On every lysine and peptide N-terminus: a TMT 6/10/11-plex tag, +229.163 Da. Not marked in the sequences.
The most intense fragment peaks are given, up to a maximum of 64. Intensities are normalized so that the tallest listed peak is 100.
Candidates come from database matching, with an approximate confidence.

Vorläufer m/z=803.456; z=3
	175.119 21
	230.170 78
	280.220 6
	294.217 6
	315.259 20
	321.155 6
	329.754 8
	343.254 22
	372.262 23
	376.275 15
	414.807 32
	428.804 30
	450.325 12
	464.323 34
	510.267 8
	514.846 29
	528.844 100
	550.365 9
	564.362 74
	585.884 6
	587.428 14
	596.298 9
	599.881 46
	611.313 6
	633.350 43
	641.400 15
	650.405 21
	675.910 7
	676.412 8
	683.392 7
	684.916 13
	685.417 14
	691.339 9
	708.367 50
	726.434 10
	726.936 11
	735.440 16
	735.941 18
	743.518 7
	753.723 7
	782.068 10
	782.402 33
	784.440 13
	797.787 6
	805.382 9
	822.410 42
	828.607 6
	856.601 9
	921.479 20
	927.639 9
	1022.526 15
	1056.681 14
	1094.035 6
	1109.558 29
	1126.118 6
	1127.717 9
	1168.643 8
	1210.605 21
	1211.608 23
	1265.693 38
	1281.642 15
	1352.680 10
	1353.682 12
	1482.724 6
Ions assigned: y1+ (175.119) | y4+ (510.267) | y5+ (611.313) | y6+ (708.367) | y7+ (822.410) | y8+ (921.479) | y9+ (1022.526) | y10+ (1109.558) | y11+ (1210.605) | y12+ (1281.642) | y13+ (1352.680) | b1+ (587.428) | b1++ (294.217) | b3+ (743.518) | b3++ (372.262) | b4+ (856.601) | b4++ (428.804) | b5+ (927.639) | b5++ (464.323) | b6+ (1056.681) | b6++ (528.844) | b7+ (1127.717) | b7++ (564.362) | b8++ (599.881) | b9++ (650.405) | y2-NH3+ (321.155) | y6-NH3+ (691.339) | y7-NH3+ (805.382) | b9-H2O++ (641.400) | b10-H2O++ (684.916) | b11-H2O++ (735.440) | a4+ (828.607) | precursor-NH3+++ (797.787) | intact tag (230.170) | b10-H2O++ isotope (685.417) | b11-H2O++ isotope (735.941) | y11+ isotope (1211.608) | y13+ isotope (1353.682)
Proposed peptide: KVGLAEAATSTVNPTTAYR - high, 99%
Mods: only the fixed ones; Chemical formula: C100[13C]8H180N26[15N]2O33; Monoisotopic mass: 2407.3477 Da; Bonds covered: 15 of 18; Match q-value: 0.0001; Observed mass: 2407.346 Da; Order not shown by the fragments: V2-G3, T16-Y18

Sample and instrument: Biological source: Drosophila melanogaster. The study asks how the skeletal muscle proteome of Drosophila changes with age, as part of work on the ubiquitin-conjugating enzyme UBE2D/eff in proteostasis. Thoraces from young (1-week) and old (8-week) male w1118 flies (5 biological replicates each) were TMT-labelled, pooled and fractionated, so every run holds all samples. Conditions of this sample: run type: fraction series; strain: w1118; material: thorax (skeletal muscle), male; mixed conditions: age 1 week and 8 weeks; fraction: 6. Digestion: trypsin. Fragmentation by HCD; spectra measured on Orbitrap Fusion.